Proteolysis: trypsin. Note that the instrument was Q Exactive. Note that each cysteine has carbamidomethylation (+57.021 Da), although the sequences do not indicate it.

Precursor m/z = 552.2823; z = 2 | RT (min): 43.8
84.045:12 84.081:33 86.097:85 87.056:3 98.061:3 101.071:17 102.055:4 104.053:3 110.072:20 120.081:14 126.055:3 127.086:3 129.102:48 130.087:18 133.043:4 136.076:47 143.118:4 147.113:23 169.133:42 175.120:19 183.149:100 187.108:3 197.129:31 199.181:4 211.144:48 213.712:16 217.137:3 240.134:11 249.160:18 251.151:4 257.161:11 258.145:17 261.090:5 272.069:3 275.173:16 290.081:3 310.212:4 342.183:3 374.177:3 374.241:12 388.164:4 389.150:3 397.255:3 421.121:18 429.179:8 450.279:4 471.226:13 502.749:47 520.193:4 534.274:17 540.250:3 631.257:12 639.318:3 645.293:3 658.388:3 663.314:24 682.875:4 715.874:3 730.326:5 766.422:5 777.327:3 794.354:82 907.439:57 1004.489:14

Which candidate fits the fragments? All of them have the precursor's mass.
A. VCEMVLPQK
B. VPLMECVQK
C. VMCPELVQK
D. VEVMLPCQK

Candidate B, VPLMECVQK. The number of matched b and y ions is 6 for A, 12 for B, 6 for C and 4 for D.

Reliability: 0.99
Ion assignments: 183.149 int PL-CO | 86.097 Imm-L/I | 794.354 y6 | 907.439 y7 | 211.144 int PL | 129.102 y1-H2O | 502.749 y8++ | 169.133 a2 | 84.081 Imm-K-NH3 | 197.129 b2 | 663.314 y5 | 147.113 y1 | 130.087 y1-NH3 | 421.121 int MEC | 258.145 y2-NH3 | 534.274 y4 | 101.071 Imm-Q | 275.173 y2 | 1004.489 y8 | 471.226 int PLME | 84.045 Imm-E-H2O | 631.257 int PLMEC | 374.241 y3 | 257.161 y2-H2O | 730.326 b6 | 261.090 int ME | 388.164 int CVQ | 133.043 Imm-C(cam) | 520.193 int MECV | 310.212 b3 | 102.055 Imm-E | 389.150 int ECV | 272.069 int EC-H2O | 777.327 y6-NH3 | 374.177 int LME | 342.183 int PLM | 290.081 int EC | 104.053 Imm-M